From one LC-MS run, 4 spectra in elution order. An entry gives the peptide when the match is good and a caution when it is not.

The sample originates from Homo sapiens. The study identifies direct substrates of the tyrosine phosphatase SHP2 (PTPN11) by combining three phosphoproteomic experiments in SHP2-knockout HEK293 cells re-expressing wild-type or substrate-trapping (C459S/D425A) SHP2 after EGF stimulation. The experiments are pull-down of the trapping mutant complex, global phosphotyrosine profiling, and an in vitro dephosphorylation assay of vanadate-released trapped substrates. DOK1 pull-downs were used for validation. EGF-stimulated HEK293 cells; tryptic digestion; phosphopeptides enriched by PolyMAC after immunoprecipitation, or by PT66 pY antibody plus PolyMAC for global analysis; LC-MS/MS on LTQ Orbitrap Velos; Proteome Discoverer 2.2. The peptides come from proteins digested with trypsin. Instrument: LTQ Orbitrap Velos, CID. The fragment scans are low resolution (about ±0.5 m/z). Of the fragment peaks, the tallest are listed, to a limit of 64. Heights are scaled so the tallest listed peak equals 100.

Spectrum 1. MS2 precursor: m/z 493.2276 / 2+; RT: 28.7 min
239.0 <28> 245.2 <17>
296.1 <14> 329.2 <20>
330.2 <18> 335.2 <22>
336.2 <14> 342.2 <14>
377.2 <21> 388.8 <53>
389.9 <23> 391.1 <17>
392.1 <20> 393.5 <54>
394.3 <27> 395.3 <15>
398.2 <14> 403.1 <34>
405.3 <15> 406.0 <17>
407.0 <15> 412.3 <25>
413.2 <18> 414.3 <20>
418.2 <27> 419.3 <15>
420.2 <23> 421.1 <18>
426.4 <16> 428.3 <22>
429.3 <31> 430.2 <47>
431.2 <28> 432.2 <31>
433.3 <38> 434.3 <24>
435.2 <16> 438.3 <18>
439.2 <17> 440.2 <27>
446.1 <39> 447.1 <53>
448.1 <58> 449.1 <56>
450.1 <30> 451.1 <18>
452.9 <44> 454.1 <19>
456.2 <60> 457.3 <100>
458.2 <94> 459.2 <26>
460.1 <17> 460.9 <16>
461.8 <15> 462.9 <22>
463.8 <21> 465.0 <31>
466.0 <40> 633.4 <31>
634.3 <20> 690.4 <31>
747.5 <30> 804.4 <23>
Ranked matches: no confident match

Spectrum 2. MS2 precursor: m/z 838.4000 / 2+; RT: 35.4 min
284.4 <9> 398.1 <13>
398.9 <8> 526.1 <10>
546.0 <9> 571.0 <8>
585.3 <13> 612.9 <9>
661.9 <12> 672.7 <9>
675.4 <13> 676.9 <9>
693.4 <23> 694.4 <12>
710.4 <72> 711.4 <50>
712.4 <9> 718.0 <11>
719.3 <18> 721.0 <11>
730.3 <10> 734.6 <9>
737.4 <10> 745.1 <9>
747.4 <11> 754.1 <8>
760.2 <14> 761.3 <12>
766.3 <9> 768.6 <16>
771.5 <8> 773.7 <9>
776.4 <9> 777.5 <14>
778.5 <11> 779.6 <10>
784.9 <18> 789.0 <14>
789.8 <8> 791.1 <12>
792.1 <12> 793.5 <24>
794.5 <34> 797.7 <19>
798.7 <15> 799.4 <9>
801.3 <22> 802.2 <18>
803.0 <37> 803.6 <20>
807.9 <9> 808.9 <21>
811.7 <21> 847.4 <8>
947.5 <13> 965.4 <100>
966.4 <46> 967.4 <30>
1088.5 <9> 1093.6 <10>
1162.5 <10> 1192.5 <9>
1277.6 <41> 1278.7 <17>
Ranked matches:
* DS(ph)DKGKYTLEIAAGK 50%
Labelled peaks:
965.4,y9
1093.6,y10
398.1,b3
526.1,b4
1088.5,b9
776.4,b7-H3PO4
966.4,y9 13C

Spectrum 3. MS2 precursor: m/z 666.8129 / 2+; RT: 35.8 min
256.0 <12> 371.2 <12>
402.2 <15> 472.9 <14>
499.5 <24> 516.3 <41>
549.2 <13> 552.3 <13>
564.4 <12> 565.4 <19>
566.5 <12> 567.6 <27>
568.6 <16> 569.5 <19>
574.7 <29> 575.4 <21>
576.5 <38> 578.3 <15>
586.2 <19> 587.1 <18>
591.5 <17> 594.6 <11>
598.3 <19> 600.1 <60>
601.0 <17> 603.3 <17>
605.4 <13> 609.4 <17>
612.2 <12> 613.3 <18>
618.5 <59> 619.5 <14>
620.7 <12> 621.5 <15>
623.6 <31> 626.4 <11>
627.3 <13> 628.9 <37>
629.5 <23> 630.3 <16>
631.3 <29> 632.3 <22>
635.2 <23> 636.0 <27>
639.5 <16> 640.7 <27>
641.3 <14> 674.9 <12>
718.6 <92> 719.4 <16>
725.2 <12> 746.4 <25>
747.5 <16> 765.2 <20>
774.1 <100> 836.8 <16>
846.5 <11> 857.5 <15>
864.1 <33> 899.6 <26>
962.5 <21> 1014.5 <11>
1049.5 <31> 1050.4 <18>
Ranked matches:
* ALVSSES(ph)YLQR 50%
* ALVSSESY(ph)LQR 15%
Labelled peaks (first sequence):
746.4,y5
962.5,y7
1049.5,y8
371.2,b4

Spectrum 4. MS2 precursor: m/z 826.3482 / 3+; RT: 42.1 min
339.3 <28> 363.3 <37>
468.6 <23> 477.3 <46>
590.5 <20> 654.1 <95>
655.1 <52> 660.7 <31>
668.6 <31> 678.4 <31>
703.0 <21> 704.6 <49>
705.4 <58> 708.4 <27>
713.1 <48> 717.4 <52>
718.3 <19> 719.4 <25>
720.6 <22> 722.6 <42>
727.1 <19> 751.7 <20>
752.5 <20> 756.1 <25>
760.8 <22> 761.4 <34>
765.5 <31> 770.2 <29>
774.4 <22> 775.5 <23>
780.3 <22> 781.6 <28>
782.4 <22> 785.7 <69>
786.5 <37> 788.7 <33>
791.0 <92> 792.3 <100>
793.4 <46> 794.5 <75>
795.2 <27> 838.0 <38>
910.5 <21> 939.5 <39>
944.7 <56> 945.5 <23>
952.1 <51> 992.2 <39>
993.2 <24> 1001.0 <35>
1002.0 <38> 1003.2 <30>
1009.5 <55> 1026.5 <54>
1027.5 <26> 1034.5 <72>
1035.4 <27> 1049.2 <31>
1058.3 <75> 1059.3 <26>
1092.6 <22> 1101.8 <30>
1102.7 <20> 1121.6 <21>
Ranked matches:
* RLS(ph)PPSSSAASSY(ph)SFSDLNSTR 50%
* RLS(ph)PPSSSAASS(ph)YSFSDLNSTR 15%
* RLS(ph)PPSSSAAS(ph)SYSFSDLNSTR 10%
* RLSPPS(ph)SSAASSY(ph)SFSDLNSTR 5%
Labelled peaks (first sequence):
363.3,y3
477.3,y4
590.5,y5
705.4,y6
792.3,y7
939.5,y8
1026.5,y9
722.6,y12++
1034.5,b10
1121.6,b11
770.2,b14++
944.7,b17++
1001.0,b18++
1058.3,b19++
1101.8,b20++
774.4,y7-H2O
339.3,b3-H3PO4
838.0,b16-H3PO4++
952.1,b18-H3PO4++
1092.6,b20-H2O++
1027.5,y9 13C
1035.4,b10 13C